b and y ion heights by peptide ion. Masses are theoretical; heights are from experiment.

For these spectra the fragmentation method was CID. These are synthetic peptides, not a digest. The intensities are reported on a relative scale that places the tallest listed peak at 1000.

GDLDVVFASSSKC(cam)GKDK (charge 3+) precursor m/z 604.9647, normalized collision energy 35
```text
	764.377; 1000 (y14++)
	820.919; 627 (y15++)
	706.864; 625 (y13++)
	657.330; 563 (y12++)
	500.235; 170 (b5)
	822.414; 97 (y7)
	534.261; 97 (y10++)
	833.891; 87 (b16++)
	498.743; 73 (y9++)
	401.167; 55 (b4)
	776.377; 42 (b15++)
	455.227; 40 (y8++)
	878.433; 38 (y16++)
	286.140; 30 (b3)
	735.382; 29 (y6)
	712.330; 28 (b14++)
	746.372; 27 (b7)
	447.256; 20 (y4)
	683.819; 17 (b13++)
	607.795; 17 (y11++)
	817.409; 15 (b8)
	262.140; 12 (y2)
	996.478; 12 (y9)
	904.441; 10 (b9)
	411.711; 7 (y7++)
	390.235; 6 (y3)
	909.446; 5 (y8)
	304.147; 5 (y5++)
	368.195; 5 (y6++)
	173.056; 5 (b2)
	991.473; 4 (b10)
	1214.583; 2 (y11)
	1067.515; 1 (y10)
	1423.652; 1 (b14)
	1078.505; 1 (b11)
	1366.631; 1 (b13)
```

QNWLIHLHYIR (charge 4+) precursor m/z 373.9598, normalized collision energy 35
```text
	355.550; 1000 (y8+++)
	419.738; 854 (y6++)
	317.856; 646 (y7+++)
	417.577; 603 (y9+++)
	476.280; 581 (y7++)
	226.137; 372 (y3++)
	280.161; 238 (y6+++)
	351.208; 211 (y5++)
	532.822; 191 (y8++)
	451.266; 187 (y3)
	288.203; 152 (y2)
	455.591; 123 (y10+++)
	588.325; 100 (y4)
	175.119; 65 (y1)
	701.409; 60 (y5)
	521.783; 39 (b8++)
	402.545; 35 (b9+++)
	542.272; 32 (b4)
	348.191; 31 (b8+++)
	396.711; 29 (b6++)
	294.666; 28 (y4++)
	243.109; 28 (b2)
	625.861; 26 (y9++)
	196.780; 13 (y4+++)
	440.240; 12 (b10+++)
	234.475; 12 (y5+++)
	453.253; 11 (b7++)
	429.188; 10 (b3)
	655.356; 3 (b5)
	838.468; 2 (y6)
	603.314; 1 (b9++)
	144.605; 1 (y2++)
	659.856; 1 (b10++)
	905.499; 1 (b7)
	792.415; 1 (b6)
```

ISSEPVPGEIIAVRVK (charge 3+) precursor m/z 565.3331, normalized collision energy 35
```text
	492.814; 1000 (y9++)
	639.401; 828 (y12++)
	747.438; 790 (y14++)
	790.954; 521 (y15++)
	703.922; 132 (y13++)
	417.198; 114 (b4)
	201.123; 96 (b2)
	541.340; 68 (y10++)
	501.351; 17 (y4)
	590.874; 16 (y11++)
	774.443; 14 (b15++)
	572.388; 10 (y5)
	685.472; 7 (y6)
	514.251; 7 (b5)
	1081.673; 6 (y10)
	288.155; 6 (b3)
	613.319; 6 (b6)
	710.372; 5 (b7)
	1009.520; 4 (b10)
	896.436; 4 (b9)
	767.393; 4 (b8)
	402.282; 4 (y3)
	464.303; 3 (y8++)
	798.556; 3 (y7)
	343.240; 3 (y6++)
	286.698; 2 (y5++)
	246.181; 1 (y2)
	251.179; 1 (y4++)
	927.599; 1 (y8)
	984.620; 1 (y9)
	1180.741; 1 (y11)
	1122.604; 1 (b11)
```

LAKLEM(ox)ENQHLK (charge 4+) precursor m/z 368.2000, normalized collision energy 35
```text
	452.903; 1000 (y11+++)
	429.224; 254 (y10+++)
	579.285; 83 (y9++)
	605.798; 21 (b10++)
	157.115; 21 (b3++)
	458.221; 20 (y7++)
	185.128; 17 (b2)
	320.182; 16 (y5++)
	441.896; 14 (b11+++)
	260.197; 11 (y2)
	404.201; 11 (b10+++)
	397.256; 9 (y3)
	147.113; 9 (y1)
	522.743; 8 (y8++)
	426.307; 6 (b4)
	473.239; 5 (b8++)
	525.314; 5 (y4)
	384.704; 3 (y6++)
	199.132; 3 (y3++)
	313.223; 3 (b3)
	639.357; 3 (y5)
	643.332; 3 (y10++)
	263.161; 3 (y4++)
	537.268; 2 (b9++)
	278.179; 2 (b5++)
	386.525; 2 (y9+++)
	416.218; 2 (b7++)
	351.696; 2 (b6++)
	305.817; 2 (y7+++)
	768.400; 1 (y6)
	555.350; 1 (b5)
	702.385; 1 (b6)
	915.435; 1 (y7)
	831.428; 1 (b7)
	945.471; 1 (b8)
	1044.478; 1 (y8)
	133.090; 1 (y3+++)
	1073.530; 1 (b9)
	662.340; 1 (b11++)
```

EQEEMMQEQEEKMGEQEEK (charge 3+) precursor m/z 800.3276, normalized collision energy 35
```text
	876.874; 1000 (y14++)
	942.395; 820 (y15++)
	1071.437; 419 (y17++)
	1006.916; 409 (y16++)
	747.325; 321 (y12++)
	811.354; 150 (y13++)
	719.321; 132 (y6)
	682.804; 116 (y11++)
	850.361; 75 (y7)
	997.892; 64 (b16++)
	1062.414; 59 (b17++)
	618.774; 56 (y10++)
	489.732; 55 (y8++)
	933.863; 54 (b15++)
	554.253; 42 (y9++)
	533.257; 32 (y4)
	869.342; 28 (b14++)
	662.299; 26 (y5)
	778.275; 22 (b6)
	387.151; 14 (b3)
	258.108; 14 (b2)
	516.194; 14 (b4)
	978.456; 12 (y8)
	647.234; 11 (b5)
	276.155; 9 (y2)
	1107.499; 9 (y9)
	405.198; 9 (y3)
	1035.376; 9 (b8)
	1163.434; 7 (b9)
	906.333; 6 (b7)
	1126.935; 6 (b18++)
	1236.541; 4 (y10)
	775.311; 4 (b12++)
	425.684; 4 (y7++)
	1421.520; 3 (b11)
	1135.467; 3 (y18++)
	1292.477; 2 (b10)
	360.164; 2 (y6++)
	1364.600; 2 (y11)
	840.831; 2 (b13++)
	1737.676; 1 (b14)
	1493.642; 1 (y12)
	1549.615; 1 (b12)
	267.132; 1 (y4++)
```

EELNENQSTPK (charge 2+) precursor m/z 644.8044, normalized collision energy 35
```text
	244.166; 1000 (y2)
	674.347; 689 (y6)
	515.762; 605 (y9++)
	345.213; 516 (y3)
	917.432; 508 (y8)
	803.389; 437 (y7)
	1045.443; 353 (b9)
	432.245; 308 (y4)
	1030.516; 253 (y9)
	560.304; 210 (y5)
	459.220; 183 (y8++)
	615.262; 119 (b5)
	259.092; 114 (b2)
	944.396; 111 (b8)
	580.283; 103 (y10++)
	857.364; 77 (b7)
	486.219; 45 (b4)
	372.177; 45 (b3)
	729.305; 37 (b6)
	1142.496; 14 (b10)
```

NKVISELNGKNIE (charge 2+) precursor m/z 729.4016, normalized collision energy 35
```text
	655.875; 1000 (b12++)
	1003.505; 572 (y9)
	1116.589; 565 (y10)
	455.298; 390 (b4)
	1215.658; 329 (y11)
	784.456; 284 (b7)
	599.333; 284 (b11++)
	342.214; 280 (b3)
	1083.616; 233 (b10)
	898.499; 222 (b8)
	674.347; 216 (y6)
	671.372; 211 (b6)
	560.304; 209 (y5)
	787.431; 205 (y7)
	672.380; 134 (y12++)
	542.311; 126 (b10++)
	542.330; 126 (b5)
	916.473; 119 (y8)
	243.145; 117 (b2)
	955.521; 104 (b9)
	1197.659; 61 (b11)
	503.282; 54 (y4)
	375.187; 33 (y3)
	261.145; 30 (y2)
	558.798; 20 (y10++)
	1310.743; 19 (b12)
	608.333; 16 (y11++)
	394.219; 13 (y7++)
	502.256; 11 (y9++)
	458.740; 6 (y8++)
	478.264; 5 (b9++)
	336.190; 2 (b6++)
```

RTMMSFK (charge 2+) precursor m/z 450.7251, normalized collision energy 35
```text
	754.337; 1000 (b6)
	607.269; 478 (b5)
	520.237; 170 (b4)
	147.113; 155 (y1)
	294.181; 141 (y2)
	381.213; 81 (y3)
	744.342; 61 (y6)
	389.197; 51 (b3)
	512.254; 46 (y4)
	643.294; 30 (y5)
	304.138; 13 (b5++)
	258.156; 8 (b2)
	377.672; 7 (b6++)
	322.151; 5 (y5++)
	260.622; 3 (b4++)
```

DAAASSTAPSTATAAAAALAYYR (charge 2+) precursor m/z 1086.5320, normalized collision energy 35
```text
	1497.770; 1000 (y15)
	1029.019; 232 (y22++)
	993.500; 199 (y21++)
	572.283; 183 (y4)
	675.294; 156 (b8)
	657.346; 154 (y13++)
	827.441; 154 (y7)
	898.478; 151 (y8)
	756.404; 146 (y6)
	685.367; 139 (y5)
	969.515; 133 (y9)
	1568.807; 117 (y16)
	1141.600; 116 (y11)
	501.246; 100 (y3)
	1212.637; 86 (y12)
	1040.552; 61 (y10)
	1669.854; 43 (y17)
	1671.818; 42 (b20)
	338.182; 42 (y2)
	922.463; 42 (y19++)
	957.981; 41 (y20++)
	1031.464; 40 (b12)
	1416.660; 40 (b17)
	1600.781; 40 (b19)
	1487.697; 33 (b18)
	1313.685; 32 (y13)
	1274.586; 31 (b15)
	960.427; 30 (b11)
	1345.623; 29 (b16)
	1203.549; 26 (b14)
	1400.717; 26 (y14)
	1756.886; 26 (y18)
	604.257; 25 (b7)
	749.388; 21 (y15++)
	1132.512; 16 (b13)
	1834.882; 15 (b21)
	1843.918; 14 (y19)
	503.210; 13 (b6)
	1997.945; 12 (b22)
	416.178; 11 (b5)
	329.146; 10 (b4)
	859.379; 9 (b10)
	772.347; 7 (b9)
	571.304; 6 (y11++)
	784.907; 6 (y16++)
	835.431; 3 (y17++)
	700.862; 2 (y14++)
	1914.956; 1 (y20)
```

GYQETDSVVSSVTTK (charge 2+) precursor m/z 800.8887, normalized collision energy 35
```text
	721.409; 1000 (y7)
	622.341; 967 (y6)
	979.437; 482 (b9)
	1252.569; 401 (b12)
	1252.627; 401 (y12)
	1022.536; 372 (y10)
	535.309; 361 (y5)
	880.368; 352 (b8)
	1123.584; 339 (y11)
	349.151; 321 (b3)
	349.208; 321 (y3)
	690.846; 288 (y13++)
	907.509; 278 (y9)
	1066.469; 229 (b10)
	820.477; 151 (y8)
	579.241; 140 (b5)
	694.268; 118 (b6)
	448.277; 105 (y4)
	781.300; 94 (b7)
	1353.617; 92 (b13)
	478.193; 84 (b4)
	1153.501; 57 (b11)
	248.160; 29 (y2)
	562.296; 27 (y11++)
	1454.665; 21 (b14)
	1380.685; 18 (y13)
	772.378; 18 (y14++)
	626.817; 3 (y12++)
	454.258; 3 (y9++)
```

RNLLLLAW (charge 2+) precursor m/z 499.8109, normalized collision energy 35
```text
	794.525; 1000 (b7)
	723.488; 499 (b6)
	205.097; 434 (y1)
	276.134; 301 (y2)
	610.404; 271 (b5)
	397.766; 243 (b7++)
	389.218; 179 (y3)
	384.235; 91 (b3)
	271.151; 69 (b2)
	362.247; 43 (b6++)
	728.471; 18 (y6)
	615.386; 17 (y5)
	842.513; 14 (y7)
	249.163; 4 (b4++)
	305.705; 4 (b5++)
	497.319; 1 (b4)
```

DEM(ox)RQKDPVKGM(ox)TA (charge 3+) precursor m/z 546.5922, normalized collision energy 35
```text
	460.201; 1000 (b7++)
	719.376; 510 (y7)
	508.727; 158 (b8++)
	402.687; 96 (b6++)
	360.191; 80 (y7++)
	523.254; 66 (y5)
	724.337; 60 (b12++)
	834.403; 55 (y8)
	919.394; 47 (b7)
	338.138; 41 (y3)
	338.640; 41 (b5++)
	622.309; 35 (b10++)
	622.323; 35 (y6)
	676.272; 32 (b5)
	697.350; 32 (y12++)
	804.367; 31 (b6)
	417.705; 18 (y8++)
	245.077; 14 (b2)
	774.861; 13 (b13++)
	191.103; 11 (y2)
	481.752; 9 (y9++)
	558.261; 9 (b9++)
	650.819; 8 (b11++)
	395.159; 7 (y4)
	392.112; 6 (b3)
	962.498; 2 (y9)
	274.610; 2 (b4++)
	262.131; 1 (y5++)
	1115.515; 1 (b9)
	1016.447; 1 (b8)
	548.213; 1 (b4)
	1090.556; 1 (y10)
```